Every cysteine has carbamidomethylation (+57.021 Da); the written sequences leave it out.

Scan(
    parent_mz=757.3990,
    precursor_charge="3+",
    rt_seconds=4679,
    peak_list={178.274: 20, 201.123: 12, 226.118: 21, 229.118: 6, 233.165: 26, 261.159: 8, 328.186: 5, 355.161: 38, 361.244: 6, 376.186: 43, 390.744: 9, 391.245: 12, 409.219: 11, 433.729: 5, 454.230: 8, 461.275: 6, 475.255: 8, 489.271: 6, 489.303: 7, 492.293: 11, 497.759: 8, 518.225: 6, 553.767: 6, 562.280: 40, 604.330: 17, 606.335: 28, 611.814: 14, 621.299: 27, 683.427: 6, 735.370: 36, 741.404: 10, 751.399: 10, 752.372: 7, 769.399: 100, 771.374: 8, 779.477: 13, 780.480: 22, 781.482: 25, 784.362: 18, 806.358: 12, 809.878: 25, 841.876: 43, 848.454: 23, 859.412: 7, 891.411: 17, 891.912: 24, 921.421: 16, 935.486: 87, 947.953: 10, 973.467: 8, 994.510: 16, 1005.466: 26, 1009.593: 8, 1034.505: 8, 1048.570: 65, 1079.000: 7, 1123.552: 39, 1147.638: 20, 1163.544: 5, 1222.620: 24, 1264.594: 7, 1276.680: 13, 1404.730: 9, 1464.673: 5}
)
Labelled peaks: [(361.24, "y3 +TIK"), (489.30, "y4 +Q"), (604.33, "y5 +D"), (735.37, "y6 +M"), (848.45, "y7 +I"), (935.49, "y8 +S"), (1048.57, "y9 +I"), (1147.64, "y10 +V"), (1276.68, "y11 +E"), (1404.73, "y12 +Q"), (751.40, "y13(2+) +P"), (492.29, "b4"), (606.34, "b5 +N"), (769.40, "b6 +Y"), (433.73, "b7(2+) +P"), (994.51, "b8 +Q"), (497.76, "b8(2+)"), (1123.55, "b9 +E"), (562.28, "b9(2+)"), (1222.62, "b10 +V"), (611.81, "b10(2+)"), (752.37, "b6-NH3"), (553.77, "b9-NH3(2+)"), (741.40, "a6"), (201.12, "internal-IS"), (226.12, "internal-PQ"), (229.12, "internal-EV"), (355.16, "internal-PQE"), (454.23, "internal-PQEV"), (518.23, "internal-YPQE")]
Candidate: HQLLNYPQEVISIMDQTIK - 99%
Modified residues: none; Chemical formula: C101H164N26O31S; Explained intensity: 58%; Bonds covered: 13 of 18; Protein match: DNA replication licensing factor MCM4 (MCM4, P30665); Residues: 259-277; Termini: one end was not made by the enzyme; Stretches of unproven order: H1-L4, T17-K19

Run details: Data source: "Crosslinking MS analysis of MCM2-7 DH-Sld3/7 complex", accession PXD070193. Species: Saccharomyces cerevisiae. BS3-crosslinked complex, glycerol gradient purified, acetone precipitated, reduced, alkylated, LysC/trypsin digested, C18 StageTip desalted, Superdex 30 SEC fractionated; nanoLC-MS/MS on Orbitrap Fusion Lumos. Conditions of this sample: run type: fraction series; material: purified MCM2-7 double hexamer-Sld3/Sld7 protein complex; treatment: BS3 crosslinking; dose: 5 mM BS3; extract: tryptic peptides, size exclusion enriched crosslinked peptides; fraction: SEC fraction 8. Digestion was done with trypsin. Data were collected on Orbitrap Fusion Lumos.